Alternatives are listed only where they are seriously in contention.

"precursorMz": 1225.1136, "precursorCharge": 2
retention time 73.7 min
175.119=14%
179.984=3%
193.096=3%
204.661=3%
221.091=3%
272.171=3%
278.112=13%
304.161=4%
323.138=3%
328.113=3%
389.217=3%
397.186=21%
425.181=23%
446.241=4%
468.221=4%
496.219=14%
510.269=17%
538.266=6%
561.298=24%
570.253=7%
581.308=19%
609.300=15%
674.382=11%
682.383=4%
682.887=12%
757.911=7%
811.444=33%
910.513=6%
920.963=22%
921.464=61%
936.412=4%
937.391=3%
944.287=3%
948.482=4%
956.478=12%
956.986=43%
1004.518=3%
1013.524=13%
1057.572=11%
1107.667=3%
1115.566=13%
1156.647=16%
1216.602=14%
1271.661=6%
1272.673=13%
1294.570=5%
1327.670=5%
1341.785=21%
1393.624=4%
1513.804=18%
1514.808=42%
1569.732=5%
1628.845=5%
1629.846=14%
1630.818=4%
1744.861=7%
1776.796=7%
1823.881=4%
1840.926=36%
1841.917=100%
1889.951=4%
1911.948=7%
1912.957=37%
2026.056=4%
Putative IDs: {"GYGFIAPDDGGKDVFVHISAVER": "99%"}
Modified residues: none
Matched intensity: 45%
Bond coverage: 16 of 22
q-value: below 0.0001
From protein: Cold-shock DNA-binding protein family (Pden_0954, A1B0M1)
Fragment ions: 175.119: y1 | 193.096: a2 | 221.091: b2 | 278.112: b3 | 304.161: y2 | 328.113: int. PDD | 389.217: int. GFIA | 397.186: a4 | 425.181: b4 | 510.269: a5 | 538.266: b5 | 561.298: y5 | 570.253: int. PDDGGK | 581.308: a6 | 609.300: b6 | 674.382: y6 | 811.444: y7 | 910.513: y8 | 920.963: y17 2+ | 936.412: b9 | 956.478: y18 2+ | 1004.518: y19-NH3 2+ | 1057.572: y9 | 1156.647: y10 | 1216.602: p-NH3 2+ | 1271.661: y11 | 1513.804: y14 | 1628.845: y15 | 1823.881: y17-NH3 | 1840.926: y17 | 1911.948: y18

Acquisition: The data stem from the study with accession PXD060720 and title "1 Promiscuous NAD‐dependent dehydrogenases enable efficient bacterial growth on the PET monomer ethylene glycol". Organism: Paracoccus denitrificans SD1. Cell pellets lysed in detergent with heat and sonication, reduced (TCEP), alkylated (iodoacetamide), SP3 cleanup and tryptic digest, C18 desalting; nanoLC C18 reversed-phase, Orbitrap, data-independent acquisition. Experimental condition: material: cells. Proteolysis: trypsin. Instrument: Orbitrap Exploris 480 (fragmentation by HCD).